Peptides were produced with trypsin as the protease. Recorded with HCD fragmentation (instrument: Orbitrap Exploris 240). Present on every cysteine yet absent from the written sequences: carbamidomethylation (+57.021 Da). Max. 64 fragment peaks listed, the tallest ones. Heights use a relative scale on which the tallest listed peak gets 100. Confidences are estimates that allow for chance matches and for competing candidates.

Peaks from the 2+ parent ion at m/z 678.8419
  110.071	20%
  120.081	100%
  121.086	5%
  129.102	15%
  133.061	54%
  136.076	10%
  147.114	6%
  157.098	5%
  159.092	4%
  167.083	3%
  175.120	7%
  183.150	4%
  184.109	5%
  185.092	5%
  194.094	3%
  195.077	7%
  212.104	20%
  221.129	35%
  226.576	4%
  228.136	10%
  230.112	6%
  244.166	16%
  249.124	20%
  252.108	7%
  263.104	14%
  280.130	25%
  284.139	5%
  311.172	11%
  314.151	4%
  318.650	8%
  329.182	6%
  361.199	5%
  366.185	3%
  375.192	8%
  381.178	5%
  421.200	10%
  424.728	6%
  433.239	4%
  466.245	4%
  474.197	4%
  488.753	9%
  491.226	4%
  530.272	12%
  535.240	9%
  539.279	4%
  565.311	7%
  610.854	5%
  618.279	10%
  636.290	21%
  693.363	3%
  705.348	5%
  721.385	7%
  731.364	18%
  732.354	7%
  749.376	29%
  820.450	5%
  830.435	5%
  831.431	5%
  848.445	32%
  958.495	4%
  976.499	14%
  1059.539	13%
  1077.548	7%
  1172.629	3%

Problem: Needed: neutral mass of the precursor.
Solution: Using (m/z − 1.00728) × 2, the mass is 1355.669 Da.

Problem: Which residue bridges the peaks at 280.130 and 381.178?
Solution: The two peaks differ by 101.048; this matches threonine (T), residue mass 101.048.

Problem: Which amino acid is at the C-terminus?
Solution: N, asparagine.

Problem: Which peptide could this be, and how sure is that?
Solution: PWHNTIVQTFN 99%

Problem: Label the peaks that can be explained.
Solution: 110.071: immonium H, 120.081: immonium F, 121.086: immonium F 13C, 133.061: y1, 159.092: immonium W, 212.104: internal QT-H2O, 221.129: internal TF-CO, 228.136: internal VQ, 230.112: internal QT, 249.124: internal TF, 252.108: internal HN, 263.104: y2-NH3, 280.130: y2, 284.139: b2, 311.172: internal NTI-H2O, 318.650: b5++, 329.182: internal NTI, 366.185: b6-H2O++, 375.192: b6++, 381.178: y3, 421.200: b3, 424.728: b7++, 466.245: internal HNTI, 488.753: b8++, 491.226: y4-H2O, 530.272: b9-H2O++, 535.240: b4, 539.279: b9++, 618.279: b5-H2O, 636.290: b5, 721.385: y6, 731.364: b6-H2O, 732.354: b6-NH3, 749.376: b6, 820.450: a7, 830.435: b7-H2O, 848.445: b7, 958.495: b8-H2O, 976.499: b8, 1059.539: b9-H2O, 1077.548: b9

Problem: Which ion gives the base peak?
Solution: What appears at m/z 120.081 is immonium F, namely the immonium ion of phenylalanine.

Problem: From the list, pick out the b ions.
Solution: b2, b3, b4, b5, b6, b7, b8 and b9.

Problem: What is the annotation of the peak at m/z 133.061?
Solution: For m/z 133.061, the assignment is y1: the last residue (N), charge 1+.

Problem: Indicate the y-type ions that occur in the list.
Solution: y1, y2, y3 and y6.